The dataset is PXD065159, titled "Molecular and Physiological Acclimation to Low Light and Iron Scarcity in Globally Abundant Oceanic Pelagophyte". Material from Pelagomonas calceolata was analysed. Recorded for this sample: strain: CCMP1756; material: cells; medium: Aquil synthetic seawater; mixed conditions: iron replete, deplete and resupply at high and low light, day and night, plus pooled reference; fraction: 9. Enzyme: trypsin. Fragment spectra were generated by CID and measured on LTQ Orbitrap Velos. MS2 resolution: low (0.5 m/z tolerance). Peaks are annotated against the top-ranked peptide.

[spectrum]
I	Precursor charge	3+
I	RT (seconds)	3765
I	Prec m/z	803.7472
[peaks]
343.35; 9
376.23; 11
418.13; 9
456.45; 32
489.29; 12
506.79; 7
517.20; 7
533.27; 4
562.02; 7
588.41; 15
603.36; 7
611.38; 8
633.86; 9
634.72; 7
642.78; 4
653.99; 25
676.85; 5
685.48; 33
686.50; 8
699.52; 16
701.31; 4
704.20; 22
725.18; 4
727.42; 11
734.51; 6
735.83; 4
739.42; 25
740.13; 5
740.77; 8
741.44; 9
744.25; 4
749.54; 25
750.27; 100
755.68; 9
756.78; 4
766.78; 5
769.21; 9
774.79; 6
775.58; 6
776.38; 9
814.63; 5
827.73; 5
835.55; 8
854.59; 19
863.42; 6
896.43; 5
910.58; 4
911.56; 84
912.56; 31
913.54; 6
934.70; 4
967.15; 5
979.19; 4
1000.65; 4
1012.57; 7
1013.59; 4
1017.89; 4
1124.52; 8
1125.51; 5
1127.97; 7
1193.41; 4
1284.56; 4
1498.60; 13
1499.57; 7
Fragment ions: 343.35 -> y4(2+) | 376.23 -> y1 | 456.45 -> y6(2+) | 489.29 -> y2 | 506.79 -> y7(2+) | 588.41 -> y3 | 603.36 -> b3 | 633.86 -> b8-H2O(2+) | 642.78 -> b8(2+) | 685.48 -> y4 | 686.50 -> y4+i | 699.52 -> b9(2+) | 740.77 -> b10-H2O(2+) | 750.27 -> b10(2+) | 814.63 -> y5 | 863.42 -> b5 | 911.56 -> y6 | 912.56 -> y6+i | 1012.57 -> y7 | 1013.59 -> y7+i | 1124.52 -> b7 | 1125.51 -> b7+i | 1284.56 -> b8 | 1498.60 -> b10 | 1499.57 -> b10+i
Assignment: [+229.1629]-MLEMEC[+57.0215]TC[+57.0215]LTPEPVLK[+229.1629]
ID confidence: almost certain
Other candidates: none in contention
Molecular formula: C98[13C]8H179N21[15N]2O31S4
Precursor error: -1.3 ppm
Explained intensity: 58%
Protein match: glycine--tRNA ligase (PECAL_4P13450, A0A8J2WNC0)
Taxon: Pelagomonas calceolata
Residues whose order the peaks leave open: M1-E3, M4-E5, C6-T7